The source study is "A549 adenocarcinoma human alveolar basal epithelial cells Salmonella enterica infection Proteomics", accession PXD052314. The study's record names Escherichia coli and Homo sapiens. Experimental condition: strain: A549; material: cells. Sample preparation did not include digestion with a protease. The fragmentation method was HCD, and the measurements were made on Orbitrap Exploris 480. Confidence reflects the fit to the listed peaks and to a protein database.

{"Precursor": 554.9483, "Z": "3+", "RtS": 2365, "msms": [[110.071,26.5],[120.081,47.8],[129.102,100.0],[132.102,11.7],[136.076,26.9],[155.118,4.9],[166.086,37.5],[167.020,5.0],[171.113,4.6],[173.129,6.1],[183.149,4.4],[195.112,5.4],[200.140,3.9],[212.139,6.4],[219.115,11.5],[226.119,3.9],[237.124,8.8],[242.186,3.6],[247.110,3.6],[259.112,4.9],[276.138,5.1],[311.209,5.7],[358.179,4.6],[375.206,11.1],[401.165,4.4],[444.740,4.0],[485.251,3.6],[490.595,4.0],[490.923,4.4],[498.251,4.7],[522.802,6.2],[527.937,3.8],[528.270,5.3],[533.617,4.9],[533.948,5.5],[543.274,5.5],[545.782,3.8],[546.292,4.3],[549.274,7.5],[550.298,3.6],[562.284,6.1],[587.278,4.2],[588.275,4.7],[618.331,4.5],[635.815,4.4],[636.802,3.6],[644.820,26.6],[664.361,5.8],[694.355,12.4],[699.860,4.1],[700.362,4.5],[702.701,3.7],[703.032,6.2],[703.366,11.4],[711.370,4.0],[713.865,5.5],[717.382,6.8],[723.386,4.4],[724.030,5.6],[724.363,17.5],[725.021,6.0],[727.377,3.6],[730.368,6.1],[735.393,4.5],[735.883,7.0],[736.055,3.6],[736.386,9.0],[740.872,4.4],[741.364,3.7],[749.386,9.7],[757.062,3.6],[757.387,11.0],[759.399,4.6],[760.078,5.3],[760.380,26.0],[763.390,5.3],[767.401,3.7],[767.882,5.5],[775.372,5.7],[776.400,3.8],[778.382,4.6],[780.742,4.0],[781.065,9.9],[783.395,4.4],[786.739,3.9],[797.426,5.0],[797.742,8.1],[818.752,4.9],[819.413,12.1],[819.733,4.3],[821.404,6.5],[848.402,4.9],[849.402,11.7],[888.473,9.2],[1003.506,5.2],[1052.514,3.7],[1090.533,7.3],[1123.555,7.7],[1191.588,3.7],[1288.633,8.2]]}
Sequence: KM[+15.9949]VPTSDKGRFYAF, confident, 99%
Modified residues: oxidation on M2; Molecular formula: C76H115N19O21S; Precursor error: -0.3 ppm; Share of listed intensity explained: 39%; Bond coverage: 9 of 13; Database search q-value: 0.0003; Taxon: Homo sapiens
Interpreted peaks: 120.081 immonium F | 136.076 immonium Y | 166.086 y1+ | 212.139 b2-CH4SO+ | 219.115 y2-H2O+ | 237.124 y2+ | 259.112 b2-NH3+ | 276.138 b2+ | 311.209 b3-CH4SO+ | 358.179 b3-NH3+ | 375.206 b3+ | 401.165 internal PTSD | 444.740 y7++ | 533.617 prec-CH4SO+++ | 533.948 prec-CH4SO+++ isotope | 549.274 prec-NH3+++ | 635.815 y11-H2O++ | 644.820 y11++ | 694.355 y12++ | 711.370 b7-CH4SO+ | 713.865 b12++ | 740.872 b13-NH3++ | 749.386 b13++ | 760.380 y6+ | 775.372 b7+ | 888.473 y7+ | 1003.506 y8+ | 1090.533 y9+ | 1191.588 y10+ | 1288.633 y11+